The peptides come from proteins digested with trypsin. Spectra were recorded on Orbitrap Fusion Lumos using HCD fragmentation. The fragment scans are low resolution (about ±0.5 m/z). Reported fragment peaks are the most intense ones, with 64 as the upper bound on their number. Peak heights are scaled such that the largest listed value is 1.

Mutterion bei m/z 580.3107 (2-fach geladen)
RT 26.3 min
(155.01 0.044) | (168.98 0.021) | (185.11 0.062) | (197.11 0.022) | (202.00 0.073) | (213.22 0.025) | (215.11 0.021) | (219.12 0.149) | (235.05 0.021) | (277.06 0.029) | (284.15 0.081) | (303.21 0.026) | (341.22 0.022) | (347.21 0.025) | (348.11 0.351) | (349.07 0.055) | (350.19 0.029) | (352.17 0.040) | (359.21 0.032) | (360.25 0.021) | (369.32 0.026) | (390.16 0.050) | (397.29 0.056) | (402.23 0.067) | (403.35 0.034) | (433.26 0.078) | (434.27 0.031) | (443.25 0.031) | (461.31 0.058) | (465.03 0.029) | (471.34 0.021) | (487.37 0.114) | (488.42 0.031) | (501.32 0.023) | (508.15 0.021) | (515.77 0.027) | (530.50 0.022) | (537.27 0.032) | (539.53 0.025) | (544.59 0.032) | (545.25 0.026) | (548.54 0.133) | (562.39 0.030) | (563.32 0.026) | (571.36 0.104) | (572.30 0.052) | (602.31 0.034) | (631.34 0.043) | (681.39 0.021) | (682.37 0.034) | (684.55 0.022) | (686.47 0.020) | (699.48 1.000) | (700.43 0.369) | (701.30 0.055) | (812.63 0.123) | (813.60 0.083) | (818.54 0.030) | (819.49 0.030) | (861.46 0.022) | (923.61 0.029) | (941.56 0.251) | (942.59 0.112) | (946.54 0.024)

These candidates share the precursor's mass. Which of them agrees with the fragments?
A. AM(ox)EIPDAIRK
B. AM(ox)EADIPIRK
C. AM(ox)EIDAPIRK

A, peptide AM(ox)EIPDAIRK. Series b and y, matched ions: 12 for A, 7 for B and 10 for C.

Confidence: confident
Interpreted peaks:
219.12: b2
303.21: y2
348.11: b3
433.26: a4
443.25: b4-H2O
461.31: b4
487.37: y4
488.42: y4 iso1
571.36: precursor-H2O^2
602.31: y5
681.39: y6-H2O
699.48: y6
700.43: y6 iso1
812.63: y7
813.60: y7 iso1
923.61: y8-H2O
941.56: y8
942.59: y8 iso1